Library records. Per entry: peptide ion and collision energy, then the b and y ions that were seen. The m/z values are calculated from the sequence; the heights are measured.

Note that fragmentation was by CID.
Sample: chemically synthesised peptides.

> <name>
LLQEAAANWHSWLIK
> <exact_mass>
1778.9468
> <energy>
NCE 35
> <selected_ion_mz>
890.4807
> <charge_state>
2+
#Mass	Intensity	Ion
1154.611	100	y9
1083.573	96	y8
777.397	92	y13^2
1225.648	90	y10
646.392	86	y5
783.451	75	y6
1296.685	57	y11
969.531	53	y7
704.344	47	b12^2
760.886	47	b13^2
1134.569	43	b10
559.360	37	y4
1633.849	33	b14
1221.601	31	b11
1520.765	29	b13
484.277	24	b4
817.428	24	b14^2
833.939	24	y14^2
997.510	24	b9
373.281	22	y3
626.351	22	b6
697.388	22	b7
1407.680	22	b12
1425.727	22	y12
555.314	20	b5
567.788	14	b10^2
811.431	14	b8
355.234	12	b3
713.367	12	y12^2
648.846	10	y11^2
260.197	6	y2
611.304	6	b11^2
613.327	6	y10^2
485.269	4	y7^2
542.290	4	y8^2

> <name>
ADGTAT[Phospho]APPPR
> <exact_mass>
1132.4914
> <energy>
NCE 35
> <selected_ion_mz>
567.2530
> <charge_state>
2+
#Mass	Intensity	Ion
466.277	100	y4
369.224	23	y3
537.314	18	y5
668.229	12	b7
474.221	9	y9^2
718.328	9	y6
789.365	8	y7
416.178	6	b5
445.710	4	y8^2
531.734	4	y10^2
272.172	3	y2
345.140	3	b4
765.281	3	b8
175.119	2	y1
395.186	2	y7^2
890.413	2	y8
947.435	2	y9
244.093	1	b3

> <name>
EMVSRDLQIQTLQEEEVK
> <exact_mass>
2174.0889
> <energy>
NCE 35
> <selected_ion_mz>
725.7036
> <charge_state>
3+
#Mass	Intensity	Ion
707.872	100	b12^2
975.499	77	y8
761.368	73	y6
633.309	69	y5
1014.999	58	b17^2
874.452	52	y7
651.330	42	b11^2
600.806	35	b10^2
959.461	35	b8
1103.558	31	y9
718.319	27	b6
958.010	27	y16^2
608.825	25	y10^2
965.465	21	b16^2
771.901	19	b13^2
836.422	19	b14^2
480.234	17	b8^2
504.266	17	y4
672.854	17	y11^2
900.943	17	b15^2
908.476	17	y15^2
1072.546	17	b9
552.283	15	y9^2
375.224	12	y3
536.776	12	b9^2
831.403	10	b7
1216.642	10	y10
437.729	8	y7^2
246.181	6	y2
488.253	6	y8^2
603.292	6	b5
1200.604	6	b10
261.090	4	b2
359.663	4	b6^2
864.960	4	y14^2

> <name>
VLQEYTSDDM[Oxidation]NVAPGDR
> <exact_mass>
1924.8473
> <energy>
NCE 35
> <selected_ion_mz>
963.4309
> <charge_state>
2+
#Mass	Intensity	Ion
444.220	100	y4
1482.642	84	b13
515.257	69	y5
1411.605	59	b12
1192.490	19	y11
1293.538	19	y12
857.355	8	y15^2
990.431	8	y9
1105.458	8	y10
728.369	7	y7
1456.601	7	y13
936.431	5	b8
614.326	4	y6
633.324	4	b5
734.372	4	b6
875.404	4	y8
1198.493	4	b10
1312.536	4	b11
1585.643	4	y14
1051.458	3	b9
470.261	2	b4
821.404	2	b7
1751.743	2	b16
341.218	1	b3
347.167	1	y3

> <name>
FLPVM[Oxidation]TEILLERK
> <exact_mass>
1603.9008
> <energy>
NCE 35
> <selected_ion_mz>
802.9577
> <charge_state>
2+
#Mass	Intensity	Ion
672.881	100	y11^2
771.509	69	y6
658.425	9	y5
1344.755	7	y11
545.341	6	y4
729.905	5	b12^2
303.214	4	y2
574.821	4	y9^2
1001.599	4	y8
1148.634	3	y9
432.257	2	y3
604.316	2	b5
624.355	2	y10^2
900.551	2	y7
947.491	2	b8
358.213	1	b3
1060.575	1	b9
1302.701	1	b11

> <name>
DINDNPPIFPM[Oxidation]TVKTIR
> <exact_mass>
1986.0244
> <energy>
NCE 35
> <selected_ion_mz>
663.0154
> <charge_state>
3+
#Mass	Intensity	Ion
708.408	100	y12^2
879.964	23	y15^2
765.429	20	y13^2
554.813	17	y9^2
572.231	13	b5
822.943	10	y14^2
481.279	6	y8^2
766.337	5	b7
458.188	4	b4
229.118	2	b2
343.161	2	b3
961.550	2	y8

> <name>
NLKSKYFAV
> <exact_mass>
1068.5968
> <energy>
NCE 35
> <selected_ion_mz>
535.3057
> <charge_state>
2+
#Mass	Intensity	Ion
476.766	100	b8^2
714.382	61	y6
842.477	58	y7
421.742	41	y7^2
228.134	19	b2
478.284	17	y8^2
499.255	14	y4
443.261	11	b4
881.488	11	b7
952.525	10	b8
571.356	9	b5
189.123	8	y2
734.420	8	b6
441.248	7	b7^2
627.350	7	y5
356.229	5	b3
336.192	3	y3
357.695	1	y6^2
955.561	1	y8